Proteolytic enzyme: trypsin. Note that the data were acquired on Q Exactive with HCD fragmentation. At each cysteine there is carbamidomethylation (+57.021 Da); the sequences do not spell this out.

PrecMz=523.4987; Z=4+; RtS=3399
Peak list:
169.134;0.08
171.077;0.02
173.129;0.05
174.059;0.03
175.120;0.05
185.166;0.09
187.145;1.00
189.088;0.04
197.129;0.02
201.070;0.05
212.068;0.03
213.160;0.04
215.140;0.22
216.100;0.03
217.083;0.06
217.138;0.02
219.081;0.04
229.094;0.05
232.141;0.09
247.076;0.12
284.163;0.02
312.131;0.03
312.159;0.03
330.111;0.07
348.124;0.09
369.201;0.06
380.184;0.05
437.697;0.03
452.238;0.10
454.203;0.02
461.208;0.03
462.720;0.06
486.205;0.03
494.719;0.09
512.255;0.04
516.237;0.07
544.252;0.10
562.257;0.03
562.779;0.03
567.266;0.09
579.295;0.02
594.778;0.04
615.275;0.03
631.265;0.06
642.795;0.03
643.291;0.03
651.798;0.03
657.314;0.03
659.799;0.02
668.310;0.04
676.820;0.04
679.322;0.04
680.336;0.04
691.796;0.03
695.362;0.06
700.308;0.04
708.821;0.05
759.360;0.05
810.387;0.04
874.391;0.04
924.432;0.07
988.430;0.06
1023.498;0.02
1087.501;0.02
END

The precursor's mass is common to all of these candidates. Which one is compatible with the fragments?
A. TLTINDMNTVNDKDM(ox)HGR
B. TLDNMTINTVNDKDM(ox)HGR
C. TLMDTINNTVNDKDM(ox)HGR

Answer: C
The b and y ions that match come to 16 for A, 16 for B and 19 for C.

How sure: 99%
Peak annotations: 175.120 (y1), 187.145 (a2), 189.088 (internal DT-CO), 197.129 (b2-H2O), 215.140 (b2), 216.100 (internal NT), 217.083 (internal DT), 219.081 (internal MD-CO), 229.094 (internal NN), 232.141 (y2), 247.076 (internal MD), 330.111 (internal MDT-H2O), 348.124 (internal MDT), 369.201 (y3), 380.184 (y6 2+), 437.697 (y7 2+), 452.238 (y4-CH4SO), 461.208 (b4), 462.720 (y8-CH4SO 2+), 486.205 (y8-NH3 2+), 494.719 (y8 2+), 512.255 (y9-CH4SO 2+), 516.237 (y4), 544.252 (y9 2+), 562.257 (b5), 562.779 (y10-CH4SO 2+), 567.266 (y5-CH4SO), 594.778 (y10 2+), 631.265 (y5), 642.795 (y11-H2O 2+), 643.291 (y11-NH3 2+), 651.798 (y11 2+), 676.820 (y12-CH4SO 2+), 695.362 (y6-CH4SO), 700.308 (y12-NH3 2+), 708.821 (y12 2+), 759.360 (y6), 810.387 (y7-CH4SO), 874.391 (y7), 924.432 (y8-CH4SO), 988.430 (y8), 1023.498 (y9-CH4SO), 1087.501 (y9)